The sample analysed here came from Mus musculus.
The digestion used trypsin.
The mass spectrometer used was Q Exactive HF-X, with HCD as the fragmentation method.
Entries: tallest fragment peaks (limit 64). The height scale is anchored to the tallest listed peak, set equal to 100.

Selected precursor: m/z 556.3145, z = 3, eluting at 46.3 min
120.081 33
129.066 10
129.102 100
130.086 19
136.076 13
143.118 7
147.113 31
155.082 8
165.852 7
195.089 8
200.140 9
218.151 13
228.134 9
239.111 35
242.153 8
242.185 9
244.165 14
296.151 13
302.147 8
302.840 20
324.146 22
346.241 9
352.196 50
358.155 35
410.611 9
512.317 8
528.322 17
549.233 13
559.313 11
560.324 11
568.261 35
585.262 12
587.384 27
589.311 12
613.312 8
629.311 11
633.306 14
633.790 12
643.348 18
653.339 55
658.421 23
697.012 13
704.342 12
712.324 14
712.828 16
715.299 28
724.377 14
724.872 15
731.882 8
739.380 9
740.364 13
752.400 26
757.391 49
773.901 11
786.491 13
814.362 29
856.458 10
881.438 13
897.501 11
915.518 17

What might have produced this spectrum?
THLPGFVEQAGALKAK
Estimated probability: 99%
Other possibilities: none found

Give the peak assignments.
* 120.081 = immonium F
* 129.102 = y1-18
* 130.086 = y1-17
* 147.113 = y1
* 200.140 = y2-18
* 218.151 = y2
* 239.111 = b2
* 302.147 = PGF internal
* 346.241 = y3
* 352.196 = b3
* 587.384 = y6
* 653.339 = b6
* 658.421 = y7
* 752.400 = b7
* 786.491 = y8
* 881.438 = b8
* 897.501 = y9-18
* 915.518 = y9
Looks chimeric with: HWPFM(+15.99)VVNDAGRPK (3+, m/z 557.28): y2 244.165, b2 324.146, y5 528.322, b4 568.261, y6 643.348, b5 715.299, y7 757.391, b6 814.362, y8 856.458